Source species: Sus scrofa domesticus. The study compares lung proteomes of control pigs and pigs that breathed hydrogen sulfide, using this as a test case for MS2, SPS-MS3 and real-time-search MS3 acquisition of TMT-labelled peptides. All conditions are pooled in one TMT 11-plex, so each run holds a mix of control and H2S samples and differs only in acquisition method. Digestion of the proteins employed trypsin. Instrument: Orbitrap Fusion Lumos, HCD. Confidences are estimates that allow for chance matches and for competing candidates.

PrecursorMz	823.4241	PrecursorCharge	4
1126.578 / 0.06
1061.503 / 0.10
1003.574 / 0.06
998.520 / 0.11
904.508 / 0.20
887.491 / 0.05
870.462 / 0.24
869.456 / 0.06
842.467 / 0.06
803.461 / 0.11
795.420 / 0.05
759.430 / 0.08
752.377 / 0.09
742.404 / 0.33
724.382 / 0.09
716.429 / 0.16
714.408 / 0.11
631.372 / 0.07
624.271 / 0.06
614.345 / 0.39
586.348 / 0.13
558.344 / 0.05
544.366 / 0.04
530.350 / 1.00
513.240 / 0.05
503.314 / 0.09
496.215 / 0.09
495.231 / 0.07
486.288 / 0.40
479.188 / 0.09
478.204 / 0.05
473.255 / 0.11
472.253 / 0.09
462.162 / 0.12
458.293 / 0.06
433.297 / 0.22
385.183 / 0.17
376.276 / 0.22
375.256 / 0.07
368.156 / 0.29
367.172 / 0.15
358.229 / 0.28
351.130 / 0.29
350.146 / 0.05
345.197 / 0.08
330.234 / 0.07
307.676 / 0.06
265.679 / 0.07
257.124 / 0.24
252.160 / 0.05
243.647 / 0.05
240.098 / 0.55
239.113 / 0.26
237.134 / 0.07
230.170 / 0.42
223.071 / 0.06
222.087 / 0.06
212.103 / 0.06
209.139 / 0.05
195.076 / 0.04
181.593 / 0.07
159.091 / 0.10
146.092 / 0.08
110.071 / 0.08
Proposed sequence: [TMT6plex]-QQQQQQQQQQQQQQQHVTSWPGK[TMT6plex]
Certainty: 99%
Mods: a TMT 6/10/11-plex tag on the N-terminus and a TMT 6/10/11-plex tag on K23
Chemical formula: C133[13C]8H222N44[15N]2O45
Calculated mass: 3289.6706 Da
Precursor error: -1.0 ppm
Cleavages seen: 14 of 22
Fragment matches:
1126.578 / 0.06 (b7)
1061.503 / 0.10 (unknown)
1003.574 / 0.06 (y7)
998.520 / 0.11 (b6)
904.508 / 0.20 (y6)
887.491 / 0.05 (unknown)
870.462 / 0.24 (b5)
869.456 / 0.06 (unknown)
842.467 / 0.06 (a5)
803.461 / 0.11 (y5)
795.420 / 0.05 (unknown)
759.430 / 0.08 (unknown)
752.377 / 0.09 (unknown)
742.404 / 0.33 (b4)
724.382 / 0.09 (unknown)
716.429 / 0.16 (y4)
714.408 / 0.11 (a4)
631.372 / 0.07 (unknown)
624.271 / 0.06 (unknown)
614.345 / 0.39 (b3)
586.348 / 0.13 (a3)
558.344 / 0.05 (unknown)
544.366 / 0.04 (unknown)
530.350 / 1.00 (y3)
513.240 / 0.05 (internal-QQQQ)
503.314 / 0.09 (unknown)
496.215 / 0.09 (unknown)
495.231 / 0.07 (unknown)
486.288 / 0.40 (b2)
479.188 / 0.09 (unknown)
478.204 / 0.05 (unknown)
473.255 / 0.11 (unknown)
472.253 / 0.09 (unknown)
462.162 / 0.12 (unknown)
458.293 / 0.06 (a2)
433.297 / 0.22 (y2)
385.183 / 0.17 (internal-QQQ)
376.276 / 0.22 (y1)
375.256 / 0.07 (unknown)
368.156 / 0.29 (unknown)
367.172 / 0.15 (unknown)
358.229 / 0.28 (b1)
351.130 / 0.29 (unknown)
350.146 / 0.05 (unknown)
345.197 / 0.08 (unknown)
330.234 / 0.07 (a1)
307.676 / 0.06 (unknown)
265.679 / 0.07 (y3++)
257.124 / 0.24 (internal-QQ)
252.160 / 0.05 (unknown)
243.647 / 0.05 (unknown)
240.098 / 0.55 (unknown)
239.113 / 0.26 (unknown)
237.134 / 0.07 (internal-HV)
230.170 / 0.42 (whole tag)
223.071 / 0.06 (unknown)
222.087 / 0.06 (unknown)
212.103 / 0.06 (unknown)
209.139 / 0.05 (internal-HV-CO)
195.076 / 0.04 (unknown)
181.593 / 0.07 (unknown)
159.091 / 0.10 (W immonium)
146.092 / 0.08 (unknown)
110.071 / 0.08 (H immonium)